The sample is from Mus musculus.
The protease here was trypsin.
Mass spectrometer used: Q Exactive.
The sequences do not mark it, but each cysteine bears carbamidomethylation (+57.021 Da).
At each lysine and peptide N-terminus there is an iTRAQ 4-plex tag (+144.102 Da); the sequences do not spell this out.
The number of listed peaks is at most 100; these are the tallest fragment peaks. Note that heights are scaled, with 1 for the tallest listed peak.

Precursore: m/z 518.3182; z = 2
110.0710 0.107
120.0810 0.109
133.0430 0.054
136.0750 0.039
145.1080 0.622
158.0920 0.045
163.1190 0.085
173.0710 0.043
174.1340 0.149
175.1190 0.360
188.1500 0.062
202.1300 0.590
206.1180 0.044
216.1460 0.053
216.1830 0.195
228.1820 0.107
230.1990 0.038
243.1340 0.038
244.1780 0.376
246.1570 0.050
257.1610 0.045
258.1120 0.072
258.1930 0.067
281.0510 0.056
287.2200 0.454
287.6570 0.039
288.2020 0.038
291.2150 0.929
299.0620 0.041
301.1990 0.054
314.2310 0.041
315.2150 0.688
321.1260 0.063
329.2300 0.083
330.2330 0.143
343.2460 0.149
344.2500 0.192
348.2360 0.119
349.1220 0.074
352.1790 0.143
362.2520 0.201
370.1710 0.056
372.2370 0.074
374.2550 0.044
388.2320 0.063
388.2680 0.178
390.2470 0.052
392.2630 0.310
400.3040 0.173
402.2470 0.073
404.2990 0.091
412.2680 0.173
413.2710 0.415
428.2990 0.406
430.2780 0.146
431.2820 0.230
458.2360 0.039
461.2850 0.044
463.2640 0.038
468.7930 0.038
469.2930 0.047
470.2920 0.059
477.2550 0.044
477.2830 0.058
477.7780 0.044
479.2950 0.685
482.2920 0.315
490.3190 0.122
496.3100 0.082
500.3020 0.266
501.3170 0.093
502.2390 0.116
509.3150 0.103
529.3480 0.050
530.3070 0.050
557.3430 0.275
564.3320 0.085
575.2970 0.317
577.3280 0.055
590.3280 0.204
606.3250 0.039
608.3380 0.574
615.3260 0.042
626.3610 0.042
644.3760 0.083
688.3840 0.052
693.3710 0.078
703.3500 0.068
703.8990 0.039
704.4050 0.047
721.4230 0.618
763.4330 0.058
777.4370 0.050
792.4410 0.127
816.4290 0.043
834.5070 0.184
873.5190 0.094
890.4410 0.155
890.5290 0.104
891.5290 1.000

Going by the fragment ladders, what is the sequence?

With a charge of 2+, the precursor at m/z 518.3182 amounts to 1034.622 Da as a neutral molecule.

With water plus a proton (19.018) as the starting point, the y ladder from the C-terminus reads:
y1 291.2150: +272.1972 = K(+144.10)
y2 392.2630: +101.0480 = T
y3 479.2950: +87.0320 = S
y4 608.3380: +129.0430 = E
y5 721.4230: +113.0850 = L/I
y6 834.5070: +113.0840 = L/I
Last y ion to MH+: 201.12 = G with the terminal +144.10

Reading the b ions from the N-terminus, with a proton (1.007) as the start:
b1 202.1300: +201.1227 = G with the terminal +144.10
b2 315.2150: +113.0850 = L/I
b3 428.2990: +113.0840 = L/I
b4 557.3430: +129.0440 = E
b5 644.3760: +87.0330 = S
Step from the last b ion to MH+ less water: 373.24 = a gap consistent with K(+144.10) + T

GILESTK matches; calculated mass 1034.622 Da. The masses do not tell L from I, so that choice is not read from the ladders.

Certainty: confident, 99%
Labelled peaks:
cleaved tag 145.1080
a_1 174.1340
b_1 202.1300
internal LE 243.1340
a_2 287.2200
y_1 291.2150
b_2 315.2150
y_2-18 374.2550
y_2 392.2630
a_3 400.3040
b_3 428.2990
y_3-18 461.2850
y_3 479.2950
p-18^2 509.3150
a_4 529.3480
b_4 557.3430
y_4-18 590.3280
y_4 608.3380
b_5-18 626.3610
b_5 644.3760
y_5 721.4230
y_6 834.5070